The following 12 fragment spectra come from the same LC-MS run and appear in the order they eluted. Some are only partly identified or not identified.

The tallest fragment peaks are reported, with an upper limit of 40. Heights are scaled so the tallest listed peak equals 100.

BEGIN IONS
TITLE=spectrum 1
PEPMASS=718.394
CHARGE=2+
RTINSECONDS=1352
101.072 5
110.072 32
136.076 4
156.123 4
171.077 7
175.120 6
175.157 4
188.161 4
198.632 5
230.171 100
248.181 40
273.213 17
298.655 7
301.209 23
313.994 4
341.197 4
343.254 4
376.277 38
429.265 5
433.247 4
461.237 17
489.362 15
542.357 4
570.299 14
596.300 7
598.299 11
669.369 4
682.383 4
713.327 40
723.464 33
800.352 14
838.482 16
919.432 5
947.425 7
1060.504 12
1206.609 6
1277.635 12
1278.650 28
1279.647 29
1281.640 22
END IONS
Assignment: (+229.16)-AC(+57.02)HDSFLK(+229.16) (secure)
Peak assignments: {"immonium H": 110.07, "tag ion": 230.17, "a1+": 273.21, "b1+": 301.21, "y1+": 376.28, "a2+": 433.25, "b2+": 461.24, "y2+": 489.36, "a3+": 570.30, "b3+": 598.30, "b4+": 713.33, "y4+": 723.46, "b5+": 800.35, "y5+": 838.48, "a6+": 919.43, "b6+": 947.43, "b7+": 1060.50}

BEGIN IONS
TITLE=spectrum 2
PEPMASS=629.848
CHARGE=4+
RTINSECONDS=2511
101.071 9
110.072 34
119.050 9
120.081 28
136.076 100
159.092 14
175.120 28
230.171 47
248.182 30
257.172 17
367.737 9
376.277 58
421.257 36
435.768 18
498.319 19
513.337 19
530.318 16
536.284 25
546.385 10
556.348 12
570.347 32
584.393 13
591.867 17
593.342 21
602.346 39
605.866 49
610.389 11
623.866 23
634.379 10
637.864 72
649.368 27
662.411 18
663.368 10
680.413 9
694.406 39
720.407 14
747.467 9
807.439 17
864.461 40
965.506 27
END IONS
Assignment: (+229.16)-M(+15.99)K(+229.16)PLDGSALYTGSALDFVR at M+1 (probable)
Peak assignments: {"immonium F": 120.08, "immonium Y": 136.08, "y1+": 175.12, "tag ion": 230.17, "b2++": 367.74, "y3+": 421.26, "b5++": 530.32, "y4+": 536.28, "b7-H2O++": 593.34, "b7++": 602.35, "b8++": 637.86, "y5+": 649.37, "b9++": 694.41, "y6+": 720.41, "y7+": 807.44, "y8+": 864.46, "y9+": 965.51}

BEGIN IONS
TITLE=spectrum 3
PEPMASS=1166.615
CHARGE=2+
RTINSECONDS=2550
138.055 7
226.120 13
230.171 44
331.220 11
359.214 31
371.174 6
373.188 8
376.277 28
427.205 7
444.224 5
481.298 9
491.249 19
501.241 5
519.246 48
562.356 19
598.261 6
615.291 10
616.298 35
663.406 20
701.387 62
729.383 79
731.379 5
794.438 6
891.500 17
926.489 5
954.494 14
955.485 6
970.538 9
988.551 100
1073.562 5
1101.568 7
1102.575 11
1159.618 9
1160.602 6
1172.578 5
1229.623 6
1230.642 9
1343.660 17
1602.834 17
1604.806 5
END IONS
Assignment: (+229.16)-EC(+57.02)PIPQFAGNPPMTWK(+229.16) at M+1 (secure)
Peak assignments: {"internal PQ": 226.12, "tag ion": 230.17, "a1+": 331.22, "b1+": 359.21, "internal C(+57.02)PI": 371.17, "internal PQF": 373.19, "y1+": 376.28, "internal PPMT": 427.21, "internal PQFA": 444.22, "a2+": 491.25, "b2+": 519.25, "y2+": 562.36, "internal PQFAGN": 615.29, "b3+": 616.30, "y3+": 663.41, "a4+": 701.39, "b4+": 729.38, "y4+": 794.44, "y5+": 891.50, "b6+": 954.49, "y6-H2O+": 970.54, "y6+": 988.55, "a7+": 1073.56, "b7+": 1101.57, "b7+ iso1": 1102.58, "y8+": 1159.62, "b9+": 1229.62, "y9+": 1230.64, "b10+": 1343.66, "y12+": 1602.83}

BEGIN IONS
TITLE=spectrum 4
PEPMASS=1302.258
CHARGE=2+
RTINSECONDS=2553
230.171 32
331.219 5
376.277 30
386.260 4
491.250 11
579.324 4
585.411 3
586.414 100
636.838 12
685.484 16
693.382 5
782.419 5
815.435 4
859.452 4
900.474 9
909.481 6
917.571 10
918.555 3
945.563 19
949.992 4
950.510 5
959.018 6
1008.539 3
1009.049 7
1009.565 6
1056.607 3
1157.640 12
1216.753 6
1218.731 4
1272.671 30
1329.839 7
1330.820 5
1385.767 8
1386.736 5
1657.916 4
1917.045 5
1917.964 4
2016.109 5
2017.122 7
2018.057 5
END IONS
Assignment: (+229.16)-TC(+57.02)PK(+229.16)PDDLPFSTVVPLK(+229.16) at M+2 (secure)
Peak assignments: {"tag ion": 230.17, "b1+": 331.22, "y1+": 376.28, "b2+": 491.25, "y3+": 586.41, "y4+": 685.48, "b8++": 693.38, "b10++": 815.44, "b12-H2O++": 900.47, "b12++": 909.48, "a4+": 917.57, "b4+": 945.56, "b13-NH3++": 950.51, "b13++": 959.02, "b6+": 1157.64, "y9+": 1216.75, "b7+": 1272.67, "y10+": 1329.84, "b8+": 1385.77, "b14+": 2016.11, "b14+ iso1": 2017.12}

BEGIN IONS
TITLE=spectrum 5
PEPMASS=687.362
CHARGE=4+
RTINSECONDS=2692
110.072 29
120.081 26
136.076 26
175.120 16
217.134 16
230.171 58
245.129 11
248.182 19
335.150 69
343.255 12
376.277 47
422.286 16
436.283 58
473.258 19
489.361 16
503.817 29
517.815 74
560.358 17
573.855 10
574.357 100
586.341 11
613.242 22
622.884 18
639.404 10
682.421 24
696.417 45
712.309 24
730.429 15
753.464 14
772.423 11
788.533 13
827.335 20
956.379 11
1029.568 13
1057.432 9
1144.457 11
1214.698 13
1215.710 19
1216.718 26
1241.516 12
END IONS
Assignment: (+229.16)-K(+229.16)FHYLPFLPSTEDVYDC(+57.02)R at M+1 (secure)
Peak assignments: {"immonium H": 110.07, "immonium F": 120.08, "immonium Y": 136.08, "y1+": 175.12, "internal PF-CO": 217.13, "tag ion": 230.17, "internal PF": 245.13, "y2+": 335.15, "b3++": 436.28, "b4++": 517.82, "b5++": 574.36, "y4+": 613.24, "b6++": 622.88, "b7++": 696.42, "y5+": 712.31, "y6+": 827.34, "y7+": 956.38, "y8+": 1057.43, "y9+": 1144.46, "y10+": 1241.52}

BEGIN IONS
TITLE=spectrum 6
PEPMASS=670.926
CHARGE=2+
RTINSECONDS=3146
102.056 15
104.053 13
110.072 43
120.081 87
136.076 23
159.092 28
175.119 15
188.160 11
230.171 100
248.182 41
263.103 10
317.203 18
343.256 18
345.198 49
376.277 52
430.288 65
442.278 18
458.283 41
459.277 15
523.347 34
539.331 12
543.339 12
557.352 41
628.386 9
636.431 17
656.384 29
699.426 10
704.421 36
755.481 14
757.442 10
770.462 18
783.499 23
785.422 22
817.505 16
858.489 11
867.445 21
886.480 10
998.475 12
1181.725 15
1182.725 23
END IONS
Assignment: (+229.16)-DLVFIFK(+229.16) at M+1 (secure)
Peak assignments: {"immonium F": 120.08, "tag ion": 230.17, "a1+": 317.20, "b1+": 345.20, "y1+": 376.28, "a2+": 430.29, "b2+": 458.28, "y2+": 523.35, "b3+": 557.35, "y3+": 636.43, "b4+": 704.42, "y4+": 783.50, "b5+": 817.51}

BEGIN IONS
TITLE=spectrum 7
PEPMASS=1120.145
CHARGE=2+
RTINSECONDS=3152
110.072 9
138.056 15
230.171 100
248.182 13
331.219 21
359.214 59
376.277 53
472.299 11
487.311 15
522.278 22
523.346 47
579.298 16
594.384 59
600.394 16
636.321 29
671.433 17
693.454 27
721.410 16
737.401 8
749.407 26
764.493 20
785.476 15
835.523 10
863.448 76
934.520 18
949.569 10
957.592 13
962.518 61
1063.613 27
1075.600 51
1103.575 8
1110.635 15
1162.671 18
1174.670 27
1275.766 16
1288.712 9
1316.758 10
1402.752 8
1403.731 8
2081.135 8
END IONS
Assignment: (+229.16)-EYGGLNVLVNNAAVAFK(+229.16) at M+2 (secure)
Peak assignments: {"tag ion": 230.17, "a1+": 331.22, "b1+": 359.21, "y1+": 376.28, "b2+": 522.28, "y2+": 523.35, "b3+": 579.30, "y3+": 594.38, "b4+": 636.32, "y4+": 693.45, "a5+": 721.41, "b5+": 749.41, "y5+": 764.49, "y6+": 835.52, "b6+": 863.45, "a7+": 934.52, "y7+": 949.57, "b7+": 962.52, "y8+": 1063.61, "b8+": 1075.60, "precursor-NH3++": 1110.64, "y9+": 1162.67, "b9+": 1174.67, "y10+": 1275.77, "b10+": 1288.71, "b11+": 1402.75}

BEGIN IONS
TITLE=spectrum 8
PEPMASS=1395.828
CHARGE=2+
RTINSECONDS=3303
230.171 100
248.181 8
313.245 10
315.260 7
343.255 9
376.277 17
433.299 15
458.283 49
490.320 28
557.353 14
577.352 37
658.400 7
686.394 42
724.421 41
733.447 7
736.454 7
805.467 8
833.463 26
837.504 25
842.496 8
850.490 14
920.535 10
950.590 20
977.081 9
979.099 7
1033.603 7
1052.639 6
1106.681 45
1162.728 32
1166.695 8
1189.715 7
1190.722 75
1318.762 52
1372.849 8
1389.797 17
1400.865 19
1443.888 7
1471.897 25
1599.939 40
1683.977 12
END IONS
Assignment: (+229.16)-LDVEFK(+229.16)PLAPDGVLLFSGGK(+229.16) at M+1 (secure)
Peak assignments: {"tag ion": 230.17, "a1+": 315.26, "b1+": 343.26, "y1+": 376.28, "y2+": 433.30, "b2+": 458.28, "y3+": 490.32, "b3+": 557.35, "y4+": 577.35, "a4+": 658.40, "b4+": 686.39, "y5+": 724.42, "internal VEFK(+229.16)": 733.45, "a5+": 805.47, "b5+": 833.46, "y6+": 837.50, "b11++": 842.50, "b13++": 920.54, "y7+": 950.59, "b14++": 977.08, "y15++": 979.10, "y16++": 1052.64, "y9+": 1106.68, "a6+": 1162.73, "y18++": 1166.70, "b6+": 1190.72, "y11+": 1318.76, "y12+": 1389.80, "b8+": 1400.87, "b9+": 1471.90, "y14+": 1599.94, "b11+": 1683.98}

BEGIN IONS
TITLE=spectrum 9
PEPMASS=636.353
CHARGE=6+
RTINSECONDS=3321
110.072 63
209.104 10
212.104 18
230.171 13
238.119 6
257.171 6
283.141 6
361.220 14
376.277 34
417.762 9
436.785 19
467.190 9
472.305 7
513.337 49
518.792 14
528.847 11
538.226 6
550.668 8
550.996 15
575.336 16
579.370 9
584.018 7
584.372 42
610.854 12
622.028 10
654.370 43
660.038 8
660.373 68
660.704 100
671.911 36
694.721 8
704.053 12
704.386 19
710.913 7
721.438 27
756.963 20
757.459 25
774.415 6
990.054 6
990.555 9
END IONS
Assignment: (+229.16)-K(+229.16)VADALTNAVAHVDDMPNALSALSDLHAHK(+229.16) at M+1 (favoured) or (+229.16)-K(+229.16)VADALTNAVAHVDDMPN(+0.98)ALSALSDLHAHK(+229.16) (outside chance)
Peak assignments, assuming the first: {"immonium H": 110.07, "internal AH": 209.10, "internal PN": 212.10, "tag ion": 230.17, "y2++": 257.17, "internal PNA": 283.14, "y4++": 361.22, "y1+": 376.28, "y5++": 417.76, "b4++": 436.79, "internal HVDD": 467.19, "b5++": 472.31, "y2+": 513.34, "y7++": 518.79, "b6++": 528.85, "b12+++": 550.67, "y8++": 575.34, "b7++": 579.37, "y3+": 584.37, "y9++": 610.85, "b14+++": 622.03, "y10++": 654.37, "b15+++": 660.37, "b15+++ iso1": 660.70, "b9++": 671.91, "b16+++": 704.05, "b16+++ iso1": 704.39, "y11++": 710.91, "y4+": 721.44, "b11++": 756.96, "b11++ iso1": 757.46, "b18+++": 774.42, "b15++": 990.05, "b15++ iso1": 990.56}

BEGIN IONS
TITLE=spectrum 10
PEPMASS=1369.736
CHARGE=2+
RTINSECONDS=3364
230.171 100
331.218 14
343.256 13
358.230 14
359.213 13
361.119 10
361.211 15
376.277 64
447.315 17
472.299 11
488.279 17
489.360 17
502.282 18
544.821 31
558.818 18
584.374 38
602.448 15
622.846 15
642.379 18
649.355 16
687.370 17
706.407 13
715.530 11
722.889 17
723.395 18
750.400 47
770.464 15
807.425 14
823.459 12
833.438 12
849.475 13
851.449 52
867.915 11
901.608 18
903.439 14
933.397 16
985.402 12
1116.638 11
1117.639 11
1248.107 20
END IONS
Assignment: (+229.16)-ELLNALFSNPMDDNLIC(+57.02)AVK(+229.16) at M+3 (favoured)
Peak assignments: {"tag ion": 230.17, "a1+": 331.22, "b1+": 359.21, "y1+": 376.28, "b2+": 472.30, "y4+": 706.41, "b5+": 770.46, "b8+": 1117.64}

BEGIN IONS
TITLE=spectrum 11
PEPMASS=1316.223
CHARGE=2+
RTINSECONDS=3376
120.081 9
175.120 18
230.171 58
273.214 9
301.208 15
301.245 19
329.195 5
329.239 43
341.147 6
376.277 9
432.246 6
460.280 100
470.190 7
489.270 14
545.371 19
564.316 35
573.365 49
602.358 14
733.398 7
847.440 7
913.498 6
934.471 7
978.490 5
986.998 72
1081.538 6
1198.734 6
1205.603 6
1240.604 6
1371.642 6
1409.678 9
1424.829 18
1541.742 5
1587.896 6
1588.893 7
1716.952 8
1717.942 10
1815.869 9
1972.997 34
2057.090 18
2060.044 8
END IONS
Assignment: (+229.16)-VMIPQDEYPEINFVGLLIGPR at M+2 (probable)
Peak assignments: {"immonium F": 120.08, "y1+": 175.12, "tag ion": 230.17, "a1+": 301.25, "y3+": 329.20, "b1+": 329.24, "internal PQD": 341.15, "b2+": 460.28, "internal PQDE": 470.19, "a3+": 545.37, "b3+": 573.37, "b6+": 913.50, "y11+": 1198.73, "b8+": 1205.60, "y13+": 1424.83, "y14+": 1587.90, "y14+ iso1": 1588.89, "y15+": 1716.95, "y15+ iso1": 1717.94, "y18+": 2057.09}

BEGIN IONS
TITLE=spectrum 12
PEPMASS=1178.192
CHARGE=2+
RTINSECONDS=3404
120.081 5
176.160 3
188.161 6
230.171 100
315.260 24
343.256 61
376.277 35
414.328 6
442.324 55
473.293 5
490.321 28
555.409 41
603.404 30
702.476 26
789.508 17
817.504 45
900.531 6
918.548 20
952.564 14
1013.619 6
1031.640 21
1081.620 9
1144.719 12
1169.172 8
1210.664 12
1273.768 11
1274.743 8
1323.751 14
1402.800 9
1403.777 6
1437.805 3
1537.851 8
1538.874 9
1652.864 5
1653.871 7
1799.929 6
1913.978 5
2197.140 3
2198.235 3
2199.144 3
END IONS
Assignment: (+229.16)-IVLFDTLLEEYSVLNK(+229.16) at M+1 (secure)
Peak assignments: {"immonium F": 120.08, "tag ion": 230.17, "a1+": 315.26, "b1+": 343.26, "y1+": 376.28, "a2+": 414.33, "b2+": 442.32, "y2-NH3+": 473.29, "y2+": 490.32, "b3+": 555.41, "y3+": 603.40, "b4+": 702.48, "y5+": 789.51, "b5+": 817.50, "b6-H2O+": 900.53, "b6+": 918.55, "y6+": 952.56, "b7-H2O+": 1013.62, "b7+": 1031.64, "y7+": 1081.62, "b8+": 1144.72, "precursor-NH3++": 1169.17, "y8+": 1210.66, "b9+": 1273.77, "y9+": 1323.75, "b10+": 1402.80, "y11+": 1537.85}

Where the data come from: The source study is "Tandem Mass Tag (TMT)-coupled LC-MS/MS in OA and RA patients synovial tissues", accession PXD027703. In terms of species, the sample is from Homo sapiens. Quantitative proteomics comparing synovial tissue from rheumatoid arthritis and osteoarthritis patients undergoing joint replacement. Patient samples were pooled into three groups per disease, TMT-labelled, combined into one multiplex and fractionated by high pH reversed phase; each run is one fraction of the mixed sample. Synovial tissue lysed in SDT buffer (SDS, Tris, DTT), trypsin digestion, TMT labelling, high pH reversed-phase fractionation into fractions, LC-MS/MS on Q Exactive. The sample: run type: fraction series; material: synovial tissue; mixed groups: rheumatoid arthritis pools and osteoarthritis pools; extract: high pH reversed-phase peptide fraction. Protein cleavage by trypsin. Measured on Q Exactive (HCD).